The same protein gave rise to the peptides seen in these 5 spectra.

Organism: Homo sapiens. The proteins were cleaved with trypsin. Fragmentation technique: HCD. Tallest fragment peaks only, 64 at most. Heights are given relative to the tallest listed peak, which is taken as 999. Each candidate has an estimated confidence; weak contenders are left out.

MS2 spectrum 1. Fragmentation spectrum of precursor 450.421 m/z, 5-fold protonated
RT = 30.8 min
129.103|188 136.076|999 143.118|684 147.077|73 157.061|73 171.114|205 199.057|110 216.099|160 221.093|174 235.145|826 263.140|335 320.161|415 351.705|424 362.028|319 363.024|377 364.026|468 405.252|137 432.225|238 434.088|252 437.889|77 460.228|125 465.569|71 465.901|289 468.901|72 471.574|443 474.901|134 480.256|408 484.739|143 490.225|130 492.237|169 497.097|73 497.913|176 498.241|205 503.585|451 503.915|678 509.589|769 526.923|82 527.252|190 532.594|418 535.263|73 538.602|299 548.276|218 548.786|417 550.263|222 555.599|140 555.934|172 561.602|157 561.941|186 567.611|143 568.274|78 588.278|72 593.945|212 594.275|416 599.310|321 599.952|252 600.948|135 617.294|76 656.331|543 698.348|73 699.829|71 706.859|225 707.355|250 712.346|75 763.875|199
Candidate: VYGIDSSNTNTHGAEERNRK (near certain)
Explained peaks: 129.103: y1-H2O, 136.076: imm Y, 143.118: internal GI-CO, 171.114: internal GI, 216.099: internal NT, 221.093: internal YG, 235.145: a2, 263.140: b2, 320.161: b3, 351.705: y5^2, 437.889: y11^3, 471.574: y12^3, 480.256: y8^2, 509.589: y13^3, 538.602: y14^3, 548.276: b5, 548.786: y9^2, 567.611: y15^3, 599.310: y10^2, 617.294: b6-H2O, 656.331: y11^2, 698.348: y12-NH3^2, 706.859: y12^2, 707.355: y12^2 13C, 763.875: y13^2

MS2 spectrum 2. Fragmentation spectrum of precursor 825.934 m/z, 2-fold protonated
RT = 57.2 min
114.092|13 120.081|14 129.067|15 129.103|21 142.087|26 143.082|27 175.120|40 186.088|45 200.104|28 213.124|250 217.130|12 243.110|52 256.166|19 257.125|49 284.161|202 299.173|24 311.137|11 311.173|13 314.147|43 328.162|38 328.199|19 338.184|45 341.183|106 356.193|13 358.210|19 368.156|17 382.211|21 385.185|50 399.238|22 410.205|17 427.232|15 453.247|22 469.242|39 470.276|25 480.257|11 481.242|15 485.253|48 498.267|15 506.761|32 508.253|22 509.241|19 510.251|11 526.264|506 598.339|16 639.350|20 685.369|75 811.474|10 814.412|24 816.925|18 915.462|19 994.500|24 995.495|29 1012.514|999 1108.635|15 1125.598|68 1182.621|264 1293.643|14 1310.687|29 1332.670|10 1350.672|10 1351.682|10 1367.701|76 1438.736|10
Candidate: [Acetyl]-VAAGQGLPTESLFYR (near certain)
Explained peaks: 114.092: a1, 120.081: imm F, 129.067: internal AG, 142.087: b1, 143.082: internal AA, 175.120: y1, 186.088: internal GQ, 200.104: internal AAG, 213.124: b2, 243.110: internal GQG, 256.166: a3, 257.125: internal AGQ, 284.161: b3, 299.173: internal QGL, 314.147: internal AGQG, 328.162: internal AAGQ, 338.184: y2, 341.183: b4, 356.193: internal GQGL, 469.242: b5, 485.253: y3, 498.267: a6, 506.761: y8^2, 508.253: b6-H2O, 509.241: b6-NH3, 526.264: b6, 598.339: y4, 639.350: b7, 685.369: y5, 814.412: y6, 816.925: precursor-H2O^2, 915.462: y7, 994.500: y8-H2O, 995.495: y8-NH3, 1012.514: y8, 1125.598: y9, 1182.621: y10, 1293.643: y11-NH3, 1310.687: y11, 1350.672: y12-NH3, 1351.682: y12-NH3 13C, 1367.701: y12, 1438.736: y13

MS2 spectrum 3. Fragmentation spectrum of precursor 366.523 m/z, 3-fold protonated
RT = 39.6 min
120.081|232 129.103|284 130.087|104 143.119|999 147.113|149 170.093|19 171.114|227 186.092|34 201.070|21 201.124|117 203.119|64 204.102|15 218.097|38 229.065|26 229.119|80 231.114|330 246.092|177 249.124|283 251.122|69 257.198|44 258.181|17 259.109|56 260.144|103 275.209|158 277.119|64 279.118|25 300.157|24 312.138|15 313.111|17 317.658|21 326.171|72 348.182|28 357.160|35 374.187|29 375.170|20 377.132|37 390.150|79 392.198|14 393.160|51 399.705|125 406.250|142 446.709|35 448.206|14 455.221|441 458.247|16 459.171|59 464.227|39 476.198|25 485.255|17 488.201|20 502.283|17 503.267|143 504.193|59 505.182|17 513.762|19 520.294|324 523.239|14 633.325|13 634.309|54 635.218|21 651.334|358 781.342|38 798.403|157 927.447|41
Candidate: AVEFMNMKK (near certain)
Explained peaks: 120.081: imm F, 129.103: y1-H2O, 130.087: y1-NH3, 143.119: a2, 147.113: y1, 171.114: b2, 201.124: internal VE-CO, 218.097: internal MN-CO, 229.119: internal VE, 246.092: internal MN, 249.124: internal EF-CO, 251.122: internal FM-CO, 257.198: y2-H2O, 258.181: y2-NH3, 259.109: internal EF-H2O, 260.144: internal MK, 275.209: y2, 277.119: internal EF, 279.118: internal FM, 300.157: b3, 317.658: y5-NH3^2, 326.171: y5^2, 374.187: internal NMK, 377.132: internal MNM, 393.160: internal FMN, 399.705: y6^2, 406.250: y3, 455.221: y7-H2O^2, 464.227: y7^2, 502.283: y4-H2O, 503.267: y4-NH3, 513.762: y8^2, 520.294: y4, 634.309: y5-NH3, 651.334: y5, 798.403: y6, 927.447: y7

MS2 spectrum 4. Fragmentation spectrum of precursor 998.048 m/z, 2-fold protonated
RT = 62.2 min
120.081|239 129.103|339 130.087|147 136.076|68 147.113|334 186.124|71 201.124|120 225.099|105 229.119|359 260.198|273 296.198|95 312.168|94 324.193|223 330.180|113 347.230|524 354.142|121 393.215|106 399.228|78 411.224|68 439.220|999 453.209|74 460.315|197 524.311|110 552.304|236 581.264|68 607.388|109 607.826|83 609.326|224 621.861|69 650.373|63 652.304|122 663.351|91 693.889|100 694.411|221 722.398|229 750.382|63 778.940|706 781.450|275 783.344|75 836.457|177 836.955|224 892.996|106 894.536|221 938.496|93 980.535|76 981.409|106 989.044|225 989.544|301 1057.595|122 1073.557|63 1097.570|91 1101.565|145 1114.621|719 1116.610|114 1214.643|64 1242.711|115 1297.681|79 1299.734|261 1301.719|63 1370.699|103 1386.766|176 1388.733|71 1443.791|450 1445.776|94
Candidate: [Gln->pyro-Glu]-QVIDLGSGKGYLSSFLSLK (near certain)
Explained peaks: 120.081: imm F, 129.103: y1-H2O, 130.087: y1-NH3, 136.076: imm Y, 147.113: y1, 186.124: internal GK, 201.124: internal LS, 229.119: internal ID, 260.198: y2, 296.198: a3, 324.193: b3, 330.180: internal GSGK, 347.230: y3, 399.228: internal IDLG, 411.224: a4, 439.220: b4, 460.315: y4, 524.311: a5, 552.304: b5, 607.388: y5, 607.826: b12^2, 609.326: b6, 621.861: y11^2, 650.373: y12^2, 693.889: y13^2, 694.411: y6, 722.398: y14^2, 778.940: y15^2, 781.450: y7, 836.457: y16^2, 836.955: y16^2 13C, 892.996: y17^2, 894.536: y8, 938.496: b10, 989.044: precursor-H2O^2, 989.544: precursor-H2O^2 13C, 1057.595: y9, 1101.565: b11, 1114.621: y10, 1214.643: b12, 1242.711: y11, 1299.734: y12, 1370.699: b14-H2O, 1386.766: y13, 1443.791: y14

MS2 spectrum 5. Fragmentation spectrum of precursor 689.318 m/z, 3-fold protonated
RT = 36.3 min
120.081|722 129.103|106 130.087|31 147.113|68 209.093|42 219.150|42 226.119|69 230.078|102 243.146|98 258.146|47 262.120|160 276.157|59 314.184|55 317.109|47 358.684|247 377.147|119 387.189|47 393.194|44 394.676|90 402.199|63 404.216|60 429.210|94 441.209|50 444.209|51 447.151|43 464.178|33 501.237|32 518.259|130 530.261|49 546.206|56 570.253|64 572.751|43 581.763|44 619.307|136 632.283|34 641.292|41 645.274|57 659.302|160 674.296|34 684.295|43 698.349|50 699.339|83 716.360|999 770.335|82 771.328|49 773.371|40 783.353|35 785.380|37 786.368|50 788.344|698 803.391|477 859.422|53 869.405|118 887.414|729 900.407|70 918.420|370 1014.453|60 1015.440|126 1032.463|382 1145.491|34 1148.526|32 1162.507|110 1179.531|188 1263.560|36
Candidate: NKADTEEVFNN[Deamidated]SPTNQEK (near certain)
Explained peaks: 120.081: imm F, 129.103: y1-H2O, 130.087: y1-NH3, 147.113: y1, 226.119: b2-NH3, 230.078: internal NN[Deamidated], 243.146: b2, 258.146: y2-H2O, 262.120: internal FN, 276.157: y2, 314.184: b3, 317.109: internal NN[Deamidated]S, 358.684: y6^2, 377.147: internal FNN[Deamidated], 387.189: y3-NH3, 393.194: y7-H2O^2, 394.676: b7^2, 402.199: y7^2, 404.216: y3, 429.210: b4, 441.209: internal PTNQ, 444.209: b8^2, 464.178: internal FNN[Deamidated]S, 501.237: y4-NH3, 518.259: y4, 530.261: b5, 570.253: internal PTNQE, 619.307: y5, 632.283: b11^2, 641.292: b6-H2O, 659.302: b6, 698.349: y6-H2O, 699.339: y6-NH3, 716.360: y6, 770.335: b7-H2O, 785.380: y7-H2O, 786.368: y7-NH3, 788.344: b7, 803.391: y7, 859.422: a8, 869.405: b8-H2O, 887.414: b8, 900.407: y8-H2O, 918.420: y8, 1014.453: y9-H2O, 1015.440: y9-NH3, 1032.463: y9, 1148.526: b10, 1162.507: y10-NH3, 1179.531: y10, 1263.560: b11

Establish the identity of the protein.
Probable methyltransferase-like protein 25 (METTL25, Q8N6Q8).

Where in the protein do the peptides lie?
AVEFMNMKK (147-155), QVIDLGSGKGYLSSFLSLK (177-195), VYGIDSSNTNTHGAEERNRK (200-219), NKADTEEVFNNSPTNQEK (254-271), VAAGQGLPTESLFYR (463-477).

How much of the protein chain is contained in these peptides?
In residues: 81 of 603, or 13%.